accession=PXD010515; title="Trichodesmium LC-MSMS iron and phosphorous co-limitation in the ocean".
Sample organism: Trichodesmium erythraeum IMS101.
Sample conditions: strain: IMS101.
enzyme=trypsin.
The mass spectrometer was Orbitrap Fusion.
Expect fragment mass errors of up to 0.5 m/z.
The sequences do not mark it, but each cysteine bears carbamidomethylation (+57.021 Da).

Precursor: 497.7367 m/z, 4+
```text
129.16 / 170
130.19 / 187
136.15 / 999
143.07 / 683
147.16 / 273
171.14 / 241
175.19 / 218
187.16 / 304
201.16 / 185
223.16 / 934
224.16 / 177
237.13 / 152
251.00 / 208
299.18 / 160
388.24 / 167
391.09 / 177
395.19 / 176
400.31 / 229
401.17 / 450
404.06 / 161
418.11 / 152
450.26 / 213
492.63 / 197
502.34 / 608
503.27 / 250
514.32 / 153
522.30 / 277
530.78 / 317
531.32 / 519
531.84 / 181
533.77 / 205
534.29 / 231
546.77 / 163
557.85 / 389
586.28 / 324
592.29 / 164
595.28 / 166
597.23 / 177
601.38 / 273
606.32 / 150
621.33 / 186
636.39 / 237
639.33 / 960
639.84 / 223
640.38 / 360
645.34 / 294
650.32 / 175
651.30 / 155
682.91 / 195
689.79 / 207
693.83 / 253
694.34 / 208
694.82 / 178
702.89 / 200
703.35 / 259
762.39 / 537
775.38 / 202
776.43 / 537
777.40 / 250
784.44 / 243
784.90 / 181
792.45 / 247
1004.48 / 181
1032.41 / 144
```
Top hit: GLSYYDTQGNIHHTPER
Conf.: 0.99
Mods: none
Precursor error: -0.4 ppm
Intensity explained: 36%
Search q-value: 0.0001
Protein match: Radical SAM (Tery_4964, Q10V46)
Protein positions: 148-164
Residues the ladder does not order: G1-L2, S3-Y4, G9-I11, H13-T14, P15-E16
Annotated peaks: Y immonium = 136.15; a2 = 143.07; b2 = 171.14; y1 = 175.19; y3(2+) = 201.16; y3 = 401.17; y4 or y8(2+) = 502.34; y9(2+) = 530.78; y10(2+) = 595.28; y5-H2O = 621.33; y5 = 639.33; y11(2+) = 645.34; y12(2+) = 702.89; y6 = 776.43; y6+i = 777.40; y13(2+) = 784.44